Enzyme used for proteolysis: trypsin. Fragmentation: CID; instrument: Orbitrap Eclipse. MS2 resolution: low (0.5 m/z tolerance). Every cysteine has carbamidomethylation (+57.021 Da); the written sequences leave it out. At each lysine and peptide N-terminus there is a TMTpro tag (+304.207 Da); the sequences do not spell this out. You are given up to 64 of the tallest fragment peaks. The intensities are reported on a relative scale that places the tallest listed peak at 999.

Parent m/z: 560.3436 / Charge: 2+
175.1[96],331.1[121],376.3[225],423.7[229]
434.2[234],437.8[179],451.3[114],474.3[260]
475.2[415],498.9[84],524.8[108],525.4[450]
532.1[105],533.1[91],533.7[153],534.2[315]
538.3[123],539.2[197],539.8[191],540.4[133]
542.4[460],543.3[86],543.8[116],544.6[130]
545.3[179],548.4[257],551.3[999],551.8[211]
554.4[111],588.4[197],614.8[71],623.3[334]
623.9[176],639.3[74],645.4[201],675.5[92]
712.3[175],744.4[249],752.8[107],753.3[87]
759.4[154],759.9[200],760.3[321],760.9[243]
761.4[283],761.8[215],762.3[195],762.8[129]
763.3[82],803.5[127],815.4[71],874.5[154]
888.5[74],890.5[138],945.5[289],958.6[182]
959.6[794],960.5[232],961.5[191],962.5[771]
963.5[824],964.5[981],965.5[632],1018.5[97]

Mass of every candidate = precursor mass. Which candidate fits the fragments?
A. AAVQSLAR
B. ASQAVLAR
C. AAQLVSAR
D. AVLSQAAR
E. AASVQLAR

The answer is AVLSQAAR, option D. Matching b and y ions: 6 for A, 6 for B, 6 for C, 11 for D and 7 for E.

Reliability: 99%
Assignments:
175.1: y1
532.1: y5
645.4: y6
744.4: y7
376.3: b1
475.2: b2
588.4: b3
675.5: b4
803.5: b5
874.5: b6
945.5: b7
551.3: prec-18(2+)